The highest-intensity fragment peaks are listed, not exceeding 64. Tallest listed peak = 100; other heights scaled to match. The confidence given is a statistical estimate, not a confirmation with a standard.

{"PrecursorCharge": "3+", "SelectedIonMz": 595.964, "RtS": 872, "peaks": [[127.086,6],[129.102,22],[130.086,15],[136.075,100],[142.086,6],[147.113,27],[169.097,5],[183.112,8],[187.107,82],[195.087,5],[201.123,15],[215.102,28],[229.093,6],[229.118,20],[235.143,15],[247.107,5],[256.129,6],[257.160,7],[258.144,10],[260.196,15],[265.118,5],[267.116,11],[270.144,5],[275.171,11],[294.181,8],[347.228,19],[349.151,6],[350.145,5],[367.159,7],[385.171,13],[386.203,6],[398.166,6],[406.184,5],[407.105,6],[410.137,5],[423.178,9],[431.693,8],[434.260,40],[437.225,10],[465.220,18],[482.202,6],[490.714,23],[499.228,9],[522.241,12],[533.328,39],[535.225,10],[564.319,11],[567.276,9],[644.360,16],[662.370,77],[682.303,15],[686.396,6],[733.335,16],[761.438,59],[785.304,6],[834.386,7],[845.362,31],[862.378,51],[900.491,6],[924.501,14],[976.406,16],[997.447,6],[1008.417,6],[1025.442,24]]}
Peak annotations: [(147.113, "y1"), (260.196, "y2"), (347.228, "y3"), (434.260, "y4"), (533.328, "y5"), (662.370, "y6"), (761.438, "y7"), (924.501, "y8"), (229.093, "b3"), (465.220, "b5"), (522.241, "b6"), (733.335, "b8"), (862.378, "b9"), (431.693, "b9++"), (1025.442, "b10"), (129.102, "y1-H2O"), (130.086, "y1-NH3"), (644.360, "y6-H2O"), (423.178, "b9-NH3++"), (1008.417, "b10-NH3"), (437.225, "a5"), (834.386, "a9"), (997.447, "a10"), (169.097, "VS-H2O internal"), (183.112, "SL-H2O internal"), (187.107, "VS internal"), (195.087, "HG internal"), (201.123, "SL internal"), (229.118, "VE internal"), (398.166, "GPNE internal"), (406.184, "HGPN internal"), (136.075, "Imm-Y")]
Candidate: GGNVHGPNEYVEVSSLK (confidence 0.99)
Chemical formula: C77H120N22O27 | Matched intensity: 71% | Cleavages seen: 12 of 16 | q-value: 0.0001 | Taxon: Coprothermobacter proteolyticus | Order not fixed by the main ion series: G1-N3, V4-H5, P7-N8

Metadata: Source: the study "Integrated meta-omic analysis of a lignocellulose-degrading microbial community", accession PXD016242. Protein digestion was performed with trypsin. The peptide ions were fragmented by HCD; the mass spectrometer was Q Exactive.